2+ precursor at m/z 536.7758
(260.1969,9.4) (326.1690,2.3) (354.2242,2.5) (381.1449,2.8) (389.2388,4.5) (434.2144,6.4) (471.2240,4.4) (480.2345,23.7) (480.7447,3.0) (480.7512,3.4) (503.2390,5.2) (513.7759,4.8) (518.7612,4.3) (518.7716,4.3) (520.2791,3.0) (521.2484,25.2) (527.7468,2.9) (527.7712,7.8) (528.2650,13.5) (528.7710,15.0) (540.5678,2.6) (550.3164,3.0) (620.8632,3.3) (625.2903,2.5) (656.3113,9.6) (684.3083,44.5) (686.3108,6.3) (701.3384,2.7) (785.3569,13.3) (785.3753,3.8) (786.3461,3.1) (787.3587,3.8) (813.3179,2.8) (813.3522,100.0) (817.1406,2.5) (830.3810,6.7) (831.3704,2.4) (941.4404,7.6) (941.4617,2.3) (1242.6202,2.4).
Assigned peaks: y2 at 260.1969, y3 at 389.2388, b3 at 434.2144, b7++ at 471.2240, b4-H2O at 503.2390, b4 at 521.2484, prec-H2O++ at 527.7712, prec-NH3++ at 528.2650, prec-NH3++ M+1 at 528.7710, a5 at 656.3113, b5 at 684.3083, a6 at 785.3569, y6-NH3 at 785.3753, b6 at 813.3522, b7 at 941.4404
Sequence: RNYSYEKL
Match confidence: 99%
Not ruled out: nothing close
Modified residues: none; Theoretical neutral mass: 1071.5349 Da; Error: +2.0 ppm; Intensity explained: 72%; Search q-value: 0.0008; Source protein: Junction plakoglobin (Jup, Q02257); Protein positions: 320-327; Order not fixed by the main ion series: R1-Y3

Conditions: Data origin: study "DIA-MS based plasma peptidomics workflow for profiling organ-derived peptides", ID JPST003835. This sample is of Mus musculus origin. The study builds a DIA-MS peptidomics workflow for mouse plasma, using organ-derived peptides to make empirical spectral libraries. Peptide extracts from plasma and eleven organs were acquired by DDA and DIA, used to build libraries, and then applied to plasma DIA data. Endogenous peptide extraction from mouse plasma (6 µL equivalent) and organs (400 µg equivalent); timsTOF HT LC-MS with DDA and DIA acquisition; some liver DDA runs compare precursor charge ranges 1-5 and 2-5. The sample: material: liver; extract: endogenous peptide extract. No digest: the peptides were measured without adding a protease. Spectra were acquired on timsTOF HT.